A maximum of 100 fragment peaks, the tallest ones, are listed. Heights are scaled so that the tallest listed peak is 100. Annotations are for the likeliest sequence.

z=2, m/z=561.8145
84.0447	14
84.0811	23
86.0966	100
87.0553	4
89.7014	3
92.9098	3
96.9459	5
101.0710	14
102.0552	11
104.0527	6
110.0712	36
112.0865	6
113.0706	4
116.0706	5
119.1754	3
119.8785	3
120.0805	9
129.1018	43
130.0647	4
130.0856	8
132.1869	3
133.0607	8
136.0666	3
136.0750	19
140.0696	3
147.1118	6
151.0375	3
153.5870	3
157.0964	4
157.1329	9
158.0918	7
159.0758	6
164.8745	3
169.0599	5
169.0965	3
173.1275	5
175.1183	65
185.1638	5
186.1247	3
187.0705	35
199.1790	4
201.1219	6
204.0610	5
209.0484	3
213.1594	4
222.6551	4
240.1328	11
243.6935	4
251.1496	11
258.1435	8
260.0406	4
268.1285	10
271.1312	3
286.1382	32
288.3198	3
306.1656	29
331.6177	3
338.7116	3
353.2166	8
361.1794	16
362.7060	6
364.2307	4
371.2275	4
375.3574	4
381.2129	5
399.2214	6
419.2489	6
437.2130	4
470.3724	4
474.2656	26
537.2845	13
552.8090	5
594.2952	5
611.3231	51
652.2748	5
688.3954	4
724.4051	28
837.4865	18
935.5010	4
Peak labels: imm L/I = 86.0966, y1 = 175.1183, y5 = 611.3231, int GV-CO = 129.1018, imm H = 110.0712, b2 = 187.0705, b3 = 286.1382, y5^2 = 306.1656, y6 = 724.4051, y4 = 474.2656, y7 = 837.4865, y3 = 361.1794, imm E-H2O = 84.0447, int IH = 251.1496, a1 = 102.0552, b3-H2O = 268.1285, a3 = 258.1435, y1-NH3 = 158.0918, b4 = 399.2214, y6^2 = 362.7060, imm R-NH3 = 112.0865, y7^2 = 419.2489, a2 = 159.0758, precursor-H2O^2 = 552.8090, int VL-CO = 185.1638, y5-NH3 = 594.2952, b4-H2O = 381.2129, b2-H2O = 169.0599, int HLAD = 437.2130, int LIH = 364.2307, a4 = 371.2275, int VL = 213.1594, int GV = 157.0964
Plausible peptides:
1. EGVLIHLADR: firm, 99%
Calculated monoisotopic mass: 1121.6193 Da; Precursor error: -4.3 ppm; Cleavages seen: 7 of 9; Protein's organism: Nitrospira moscoviensis; Observed mass: 1121.614 Da

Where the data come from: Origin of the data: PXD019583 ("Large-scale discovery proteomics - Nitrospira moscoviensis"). The biological material was derived from Nitrospira moscoviensis. Recorded for this sample: run type: fraction series; strain: M-1; genome: NZ_CP011801.1; material: cells; medium: NOB mineral salts medium with nitrite; setting: membrane bioreactor, steady state; extract: soluble protein fraction, high pH reversed-phase fractionated; fraction: high pH fraction 3. Protease: trypsin. Spectra were acquired on Q Exactive.